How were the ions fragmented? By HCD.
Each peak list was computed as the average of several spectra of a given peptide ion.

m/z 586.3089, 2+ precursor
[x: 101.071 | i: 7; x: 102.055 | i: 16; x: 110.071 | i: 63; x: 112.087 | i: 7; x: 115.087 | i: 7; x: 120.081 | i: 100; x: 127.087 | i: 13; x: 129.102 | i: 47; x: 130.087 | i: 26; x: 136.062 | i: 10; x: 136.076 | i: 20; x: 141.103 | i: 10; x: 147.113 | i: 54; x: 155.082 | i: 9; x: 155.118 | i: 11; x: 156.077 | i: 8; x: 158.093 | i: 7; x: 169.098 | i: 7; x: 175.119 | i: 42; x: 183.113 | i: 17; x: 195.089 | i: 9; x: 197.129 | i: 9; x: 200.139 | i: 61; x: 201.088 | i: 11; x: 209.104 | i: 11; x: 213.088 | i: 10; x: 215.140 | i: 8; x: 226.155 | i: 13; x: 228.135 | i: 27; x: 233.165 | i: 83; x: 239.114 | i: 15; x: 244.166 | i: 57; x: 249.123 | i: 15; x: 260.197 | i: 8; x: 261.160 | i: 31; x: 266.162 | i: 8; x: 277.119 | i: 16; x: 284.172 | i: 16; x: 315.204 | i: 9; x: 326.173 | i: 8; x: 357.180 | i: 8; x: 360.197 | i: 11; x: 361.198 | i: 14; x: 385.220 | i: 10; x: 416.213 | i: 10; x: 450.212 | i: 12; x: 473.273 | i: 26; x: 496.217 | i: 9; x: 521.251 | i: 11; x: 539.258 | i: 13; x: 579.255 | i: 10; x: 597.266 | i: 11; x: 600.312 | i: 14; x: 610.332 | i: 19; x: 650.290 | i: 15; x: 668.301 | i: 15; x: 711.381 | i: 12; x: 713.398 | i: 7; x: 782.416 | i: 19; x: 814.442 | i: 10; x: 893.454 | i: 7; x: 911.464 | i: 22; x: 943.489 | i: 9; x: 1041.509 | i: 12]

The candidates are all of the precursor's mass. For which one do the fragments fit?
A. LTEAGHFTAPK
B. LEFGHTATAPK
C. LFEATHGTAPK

Answer: C, LFEATHGTAPK.

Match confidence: very high
Labelled peaks: E immonium (102.055), H immonium (110.071), F immonium (120.081), y1-H2O (129.102), y1-NH3 (130.087), internal AP-CO (141.103), y1 (147.113), internal AP (169.098), internal HG (195.089), internal EA (201.088), y2-H2O (226.155), y5-H2O++ (228.135), a2 (233.165), internal TH (239.114), y2 (244.166), internal FE-CO (249.123), b2 (261.160), internal FE (277.119), y3 (315.204), y5 (473.273), y10-NH3++ (521.251), y6 (610.332), y7 (711.381), y8 (782.416), y9-H2O (893.454), y9 (911.464), y10-NH3 (1041.509)